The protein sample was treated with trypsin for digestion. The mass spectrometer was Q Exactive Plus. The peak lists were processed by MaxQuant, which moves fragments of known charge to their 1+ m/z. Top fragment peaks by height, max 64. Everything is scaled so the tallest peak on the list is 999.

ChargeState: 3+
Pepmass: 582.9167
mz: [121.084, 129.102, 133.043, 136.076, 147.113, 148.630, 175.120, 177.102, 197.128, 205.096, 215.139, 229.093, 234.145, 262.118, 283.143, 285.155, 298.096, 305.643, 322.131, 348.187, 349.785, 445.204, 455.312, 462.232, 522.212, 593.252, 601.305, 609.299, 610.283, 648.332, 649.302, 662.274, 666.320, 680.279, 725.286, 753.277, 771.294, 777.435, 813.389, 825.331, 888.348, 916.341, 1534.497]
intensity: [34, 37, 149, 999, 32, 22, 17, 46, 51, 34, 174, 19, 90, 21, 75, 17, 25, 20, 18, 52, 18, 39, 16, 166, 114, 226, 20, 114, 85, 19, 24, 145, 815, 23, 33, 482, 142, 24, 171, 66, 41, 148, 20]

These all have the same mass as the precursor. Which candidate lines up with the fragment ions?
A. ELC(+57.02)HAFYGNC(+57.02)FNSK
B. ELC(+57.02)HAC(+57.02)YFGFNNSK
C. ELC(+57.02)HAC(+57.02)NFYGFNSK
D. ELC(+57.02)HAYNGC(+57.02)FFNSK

ELC(+57.02)HAC(+57.02)YFGFNNSK, listed as B.

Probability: 99%
Matched peaks: 147.113 y1, 234.145 y2, 348.187 y3, 462.232 y4, 609.299 y5, 666.320 y6, 813.389 y7, 771.294 b6, 129.102 y1-H2O, 445.204 y4-NH3, 522.212 b4-H2O, 593.252 b5-H2O, 753.277 b6-H2O, 916.341 b7-H2O, 215.139 a2, 177.102 internal-FG-CO, 205.096 internal-FG, 229.093 internal-NN, 262.118 internal-FN, 298.096 internal-C(+57.02)H, 133.043 imm. C(cam), 136.076 imm. Y